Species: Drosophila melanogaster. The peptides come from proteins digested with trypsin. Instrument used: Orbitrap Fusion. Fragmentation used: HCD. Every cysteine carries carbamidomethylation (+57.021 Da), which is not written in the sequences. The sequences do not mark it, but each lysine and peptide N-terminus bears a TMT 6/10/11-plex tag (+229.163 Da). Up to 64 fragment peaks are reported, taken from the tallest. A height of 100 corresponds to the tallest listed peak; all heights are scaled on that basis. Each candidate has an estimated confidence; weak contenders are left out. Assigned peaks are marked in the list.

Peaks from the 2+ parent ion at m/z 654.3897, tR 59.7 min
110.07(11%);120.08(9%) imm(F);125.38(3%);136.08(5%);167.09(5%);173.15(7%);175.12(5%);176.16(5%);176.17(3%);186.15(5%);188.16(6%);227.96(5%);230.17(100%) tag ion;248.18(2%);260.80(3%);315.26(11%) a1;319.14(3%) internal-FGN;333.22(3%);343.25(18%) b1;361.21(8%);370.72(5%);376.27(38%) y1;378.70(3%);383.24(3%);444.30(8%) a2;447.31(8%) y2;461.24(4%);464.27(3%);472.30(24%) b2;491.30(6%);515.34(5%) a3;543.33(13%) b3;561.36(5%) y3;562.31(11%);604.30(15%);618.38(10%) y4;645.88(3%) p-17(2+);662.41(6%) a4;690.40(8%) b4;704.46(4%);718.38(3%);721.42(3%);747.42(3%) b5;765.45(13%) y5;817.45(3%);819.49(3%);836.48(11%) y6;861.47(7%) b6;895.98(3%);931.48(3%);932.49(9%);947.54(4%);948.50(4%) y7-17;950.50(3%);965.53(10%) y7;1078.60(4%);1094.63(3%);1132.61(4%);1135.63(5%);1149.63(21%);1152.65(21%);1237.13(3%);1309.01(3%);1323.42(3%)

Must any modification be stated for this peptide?
Modifications to report: none.

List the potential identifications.
LEAFGNAK
Chance of being right: 0.99

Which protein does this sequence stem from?
Myosin-VIIa (ck, Q9V3Z6), residues 194 to 201; number of other genes with the same peptide: 10.

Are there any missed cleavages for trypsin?
The peptide contains none.